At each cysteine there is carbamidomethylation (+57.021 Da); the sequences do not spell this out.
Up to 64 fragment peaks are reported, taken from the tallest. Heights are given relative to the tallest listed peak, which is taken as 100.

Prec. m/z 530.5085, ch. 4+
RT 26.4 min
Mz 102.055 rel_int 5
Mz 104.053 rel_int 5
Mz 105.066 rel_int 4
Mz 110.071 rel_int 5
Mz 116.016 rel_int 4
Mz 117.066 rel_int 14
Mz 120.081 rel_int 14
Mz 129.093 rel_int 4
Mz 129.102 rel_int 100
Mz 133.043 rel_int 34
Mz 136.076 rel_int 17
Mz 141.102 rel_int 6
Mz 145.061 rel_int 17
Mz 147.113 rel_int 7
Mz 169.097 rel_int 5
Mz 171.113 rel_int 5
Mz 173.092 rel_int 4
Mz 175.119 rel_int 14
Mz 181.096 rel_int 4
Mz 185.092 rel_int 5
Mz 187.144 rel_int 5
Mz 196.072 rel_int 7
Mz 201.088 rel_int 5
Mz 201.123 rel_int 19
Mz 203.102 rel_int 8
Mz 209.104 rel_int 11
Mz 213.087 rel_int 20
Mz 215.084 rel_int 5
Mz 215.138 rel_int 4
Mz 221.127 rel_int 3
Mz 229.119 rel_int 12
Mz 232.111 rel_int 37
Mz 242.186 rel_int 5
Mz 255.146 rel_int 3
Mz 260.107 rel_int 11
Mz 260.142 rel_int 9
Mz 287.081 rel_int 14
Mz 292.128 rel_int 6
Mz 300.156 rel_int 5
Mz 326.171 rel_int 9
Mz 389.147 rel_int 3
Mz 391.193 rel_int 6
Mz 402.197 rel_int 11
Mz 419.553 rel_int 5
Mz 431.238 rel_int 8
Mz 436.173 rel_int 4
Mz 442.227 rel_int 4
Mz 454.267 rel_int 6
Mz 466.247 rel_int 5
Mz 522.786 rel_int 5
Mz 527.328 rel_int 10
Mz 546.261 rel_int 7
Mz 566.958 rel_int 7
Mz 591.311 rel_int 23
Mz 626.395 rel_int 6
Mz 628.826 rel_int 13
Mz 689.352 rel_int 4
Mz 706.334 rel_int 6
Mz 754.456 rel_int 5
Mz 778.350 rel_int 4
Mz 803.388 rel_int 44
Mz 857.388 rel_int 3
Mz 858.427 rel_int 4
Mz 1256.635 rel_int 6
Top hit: GSCVEAMKPDIKPDSLSER (firm, 99%)
Modified residues: only the fixed ones
Precursor error: -1.7 ppm
Matched intensity: 38%
Backbone bonds with an ion: 10 of 18
Source protein: Albumin 2-like (LOC106570911, A0A1S3M7K5)
Residues: 307-325
Organism: Salmo salar
Precursor neutral mass: 2118.005 Da
Order not fixed by the main ion series: G1-S2, C3-V4, E5-K8, P9-D10, S15-L16, S17-E18
Annotated peaks: 803.39: y7 | 133.04: immonium C(cam) | 591.31: y5 | 145.06: b2 | 117.07: a2 | 175.12: y1 | 287.08: b3-H2O | 628.83: y11++ | 402.20: y7++ | 326.17: PDI internal | 454.27: KPDI internal | 391.19: y3 | 706.33: y6 | 1256.64: y11 | 104.05: immonium M | 300.16: VEA internal | 522.79: y9++ | 102.06: immonium E | 466.25: y8++ | 419.55: y11+++ | 858.43: y15++ | 389.15: CVE internal

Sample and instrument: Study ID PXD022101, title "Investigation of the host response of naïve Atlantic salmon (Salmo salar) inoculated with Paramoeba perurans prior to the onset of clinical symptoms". Species: Salmo salar. Sample details: material: blood serum. Protease for the digest: trypsin. Fragmentation was carried out by HCD, with Q Exactive as the instrument.